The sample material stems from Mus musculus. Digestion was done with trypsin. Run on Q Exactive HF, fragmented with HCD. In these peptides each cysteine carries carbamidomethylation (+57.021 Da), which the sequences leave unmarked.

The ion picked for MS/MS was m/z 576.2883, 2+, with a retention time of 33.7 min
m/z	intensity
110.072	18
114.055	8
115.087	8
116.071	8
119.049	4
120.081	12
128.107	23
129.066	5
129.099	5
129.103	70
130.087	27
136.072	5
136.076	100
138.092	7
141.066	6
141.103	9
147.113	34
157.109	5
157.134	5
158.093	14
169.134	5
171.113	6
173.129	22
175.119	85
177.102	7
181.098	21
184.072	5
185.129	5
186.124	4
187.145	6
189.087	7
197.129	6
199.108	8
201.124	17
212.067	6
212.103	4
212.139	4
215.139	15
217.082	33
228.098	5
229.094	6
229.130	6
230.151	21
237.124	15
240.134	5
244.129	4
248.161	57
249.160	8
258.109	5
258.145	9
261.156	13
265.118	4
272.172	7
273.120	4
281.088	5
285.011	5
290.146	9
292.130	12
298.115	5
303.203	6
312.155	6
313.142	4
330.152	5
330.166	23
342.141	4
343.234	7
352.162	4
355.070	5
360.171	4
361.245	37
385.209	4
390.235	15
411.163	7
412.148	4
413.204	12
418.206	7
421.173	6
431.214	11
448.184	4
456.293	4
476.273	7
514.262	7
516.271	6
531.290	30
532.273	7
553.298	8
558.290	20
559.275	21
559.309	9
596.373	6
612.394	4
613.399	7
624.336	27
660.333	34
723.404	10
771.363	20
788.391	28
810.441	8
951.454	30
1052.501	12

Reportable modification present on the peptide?
No modifications to list.

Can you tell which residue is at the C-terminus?
Arginine [R].

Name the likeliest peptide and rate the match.
* VTYQELQDR [99%]

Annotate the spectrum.
mz,ion
136.076,Y immonium
157.109,y1-H2O
158.093,y1-NH3
173.129,a2
175.119,y1
201.124,b2
273.120,y2-NH3
290.146,y2
418.206,y3
421.173,int. YQE
514.262,y4-NH3
531.290,y4
660.333,y5
771.363,y6-NH3
788.391,y6
951.454,y7
1052.501,y8

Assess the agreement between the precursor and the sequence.
+0.2 ppm, based on a calculated m/z of 576.2882.

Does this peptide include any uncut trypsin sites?
None.